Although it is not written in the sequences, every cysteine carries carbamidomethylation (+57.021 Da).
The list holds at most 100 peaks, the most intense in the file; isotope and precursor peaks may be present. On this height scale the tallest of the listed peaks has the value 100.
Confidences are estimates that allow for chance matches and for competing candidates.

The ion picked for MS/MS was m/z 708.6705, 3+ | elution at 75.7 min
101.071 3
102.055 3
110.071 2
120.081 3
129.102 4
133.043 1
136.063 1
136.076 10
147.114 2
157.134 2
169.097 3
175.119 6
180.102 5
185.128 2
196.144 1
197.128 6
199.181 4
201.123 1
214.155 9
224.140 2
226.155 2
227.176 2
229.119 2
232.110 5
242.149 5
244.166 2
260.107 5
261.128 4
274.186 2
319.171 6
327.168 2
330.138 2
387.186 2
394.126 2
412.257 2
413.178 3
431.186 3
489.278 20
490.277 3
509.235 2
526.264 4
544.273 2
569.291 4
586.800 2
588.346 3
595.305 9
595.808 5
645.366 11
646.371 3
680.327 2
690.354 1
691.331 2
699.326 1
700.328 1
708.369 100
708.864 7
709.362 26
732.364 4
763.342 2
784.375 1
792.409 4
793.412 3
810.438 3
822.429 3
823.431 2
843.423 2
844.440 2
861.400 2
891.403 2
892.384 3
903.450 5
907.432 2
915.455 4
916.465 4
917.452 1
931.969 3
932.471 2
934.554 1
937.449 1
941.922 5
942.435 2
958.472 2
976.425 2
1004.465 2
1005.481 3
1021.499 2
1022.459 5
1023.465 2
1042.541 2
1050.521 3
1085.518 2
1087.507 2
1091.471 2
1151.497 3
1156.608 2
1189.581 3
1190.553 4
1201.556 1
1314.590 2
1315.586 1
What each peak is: 175.119 y1 | 319.171 y3 | 489.278 y5 | 588.346 y6 | 645.366 y7 | 792.409 y8 | 907.432 y9 | 1022.459 y10 | 1151.497 y11 | 941.922 y17++ | 242.149 b2 | 810.438 b7 | 1087.507 y11-CH4SO | 224.140 b2-H2O | 680.327 b6-NH3 | 1085.518 b9-NH3 | 1314.590 b11-H2O | 101.071 a1 | 214.155 a2 | 569.291 internal PKDDI | 102.055 E immonium | 136.076 Y immonium | 490.277 y5 M+1 | 646.371 y7 M+1 | 793.412 y8 M+1 | 1023.465 y10 M+1 | 1315.586 b11-H2O M+1
Leading candidate: QLPKDDIYEDDM[+15.9949]GVGLGSR [near certain]
Chemical formula: C89H142N24O34S
Theoretical neutral mass: 2122.9841 Da
Error: +2.6 ppm
Backbone bonds with an ion: 11 of 18
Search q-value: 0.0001
Neutral mass: 2122.990 Da
Residues whose order the peaks leave open: Q1-L2, P3-I7, G15-L16, G17-S18

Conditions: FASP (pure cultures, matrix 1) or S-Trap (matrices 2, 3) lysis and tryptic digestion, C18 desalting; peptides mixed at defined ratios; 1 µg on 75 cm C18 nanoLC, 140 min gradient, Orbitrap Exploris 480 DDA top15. Digested with trypsin. Recorded with HCD fragmentation (instrument: Orbitrap Exploris 480).